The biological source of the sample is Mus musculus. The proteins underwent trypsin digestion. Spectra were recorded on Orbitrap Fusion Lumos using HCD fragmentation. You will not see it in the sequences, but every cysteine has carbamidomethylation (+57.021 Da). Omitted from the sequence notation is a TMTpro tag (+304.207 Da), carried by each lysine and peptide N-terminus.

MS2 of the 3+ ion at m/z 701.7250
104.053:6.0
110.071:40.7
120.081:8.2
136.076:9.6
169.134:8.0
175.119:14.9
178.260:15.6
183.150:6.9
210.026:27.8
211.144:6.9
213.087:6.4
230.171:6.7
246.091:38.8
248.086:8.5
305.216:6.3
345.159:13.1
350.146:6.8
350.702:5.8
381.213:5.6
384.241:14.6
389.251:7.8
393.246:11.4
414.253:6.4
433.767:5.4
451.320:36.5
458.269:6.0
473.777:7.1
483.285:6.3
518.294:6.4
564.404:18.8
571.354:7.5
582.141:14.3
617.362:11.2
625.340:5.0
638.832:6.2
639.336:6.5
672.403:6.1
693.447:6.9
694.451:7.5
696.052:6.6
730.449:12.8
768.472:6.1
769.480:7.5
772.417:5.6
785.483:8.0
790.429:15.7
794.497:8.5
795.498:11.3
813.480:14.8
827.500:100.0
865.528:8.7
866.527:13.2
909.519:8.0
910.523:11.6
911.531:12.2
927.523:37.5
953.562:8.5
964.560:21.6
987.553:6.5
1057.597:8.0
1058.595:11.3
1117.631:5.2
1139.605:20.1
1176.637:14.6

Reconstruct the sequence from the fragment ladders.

The precursor ion at m/z 701.7250 carries charge 3+, so its neutral mass is 2102.153 Da.

y-ion ladder, read starting at the C-terminus, from H2O plus a proton (19.018):
y1 175.119: +156.101 = R
y3 389.251: +214.132 = a gap that may be L/I + T (this step gives no order)
y4 518.294: +129.043 = E
y5 617.362: +99.068 = V
y6 730.449: +113.087 = L/I
y7 827.500: +97.051 = P
y8 964.560: +137.060 = H
y10 1176.637: +212.077 = a gap that may be D + P (this step gives no order)
From the last y ion to the whole peptide (MH+): 926.52 = a stretch of undetermined residues

b series, read from the N-terminus, starting from a proton (1.007):
b1 458.269: +457.262 = H(+15.99) with the terminal +304.21
b2 571.354: +113.085 = L/I
b4 813.480: +242.126 = a gap that may be E + L/I (this step gives no order)
b5 927.523: +114.043 = N
b7 1139.605: +212.082 = a gap that may be D + P (this step gives no order)

So far the sequence reads H[Oxidation]L<242.126>N<212.082>HPLVE<214.132>R, with masses in place of the unread parts. I and L are not distinguished.

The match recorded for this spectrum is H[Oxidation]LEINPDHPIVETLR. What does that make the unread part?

- EI: calculated 242.127, observed 242.126
- PD: calculated 212.080, observed 212.082
- TL: calculated 214.132, observed 214.132
Peptide mass: 2102.144 Da (calculated).

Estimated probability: 0.90
Interpreted peaks: 175.12 -> y1, 389.25 -> y3, 518.29 -> y4, 617.36 -> y5, 730.45 -> y6, 827.50 -> y7, 414.25 -> y7 2+, 964.56 -> y8, 1176.64 -> y10, 458.27 -> b1, 571.35 -> b2, 350.70 -> b3 2+, 813.48 -> b4, 927.52 -> b5, 1139.61 -> b7, 638.83 -> b8 2+, 473.78 -> y8-H2O 2+, 909.52 -> b5-H2O, 672.40 -> a3, 785.48 -> a4, 696.05 -> precursor-NH3 3+, 183.15 -> int PI-CO, 211.14 -> int PI, 213.09 -> int PD, 350.15 -> int PDH, 110.07 -> immonium H, 305.22 -> tag ion, 639.34 -> b8 2+ M+1